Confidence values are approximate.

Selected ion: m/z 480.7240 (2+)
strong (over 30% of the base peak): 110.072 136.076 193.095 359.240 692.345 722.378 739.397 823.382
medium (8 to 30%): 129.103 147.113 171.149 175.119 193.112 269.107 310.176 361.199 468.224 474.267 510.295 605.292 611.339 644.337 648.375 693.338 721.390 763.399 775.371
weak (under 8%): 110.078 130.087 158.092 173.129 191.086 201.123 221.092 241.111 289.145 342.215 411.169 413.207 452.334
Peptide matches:
1. HMSMDIAR, 0.99
Mods: none
Molecular formula: C38H65N13O12S2
Mass error: +1.8 ppm
Explained intensity: 38%
Bond coverage: 5 of 7
Source protein: WD repeat and FYVE domain-containing protein 1 (WDFY1, Q8IWB7)
Residues: 371-378
Protein's organism: Homo sapiens
Residues whose order the peaks leave open: S3-M4, I6-A7
Annotated peaks: 175.119 y1, 359.240 y3, 474.267 y4, 692.345 y6, 823.382 y7, 269.107 b2, 158.092 y1-NH3, 342.215 y3-NH3, 241.111 a2, 110.072 immonium H

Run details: The sample was taken from Homo sapiens. Fragmentation = HCD.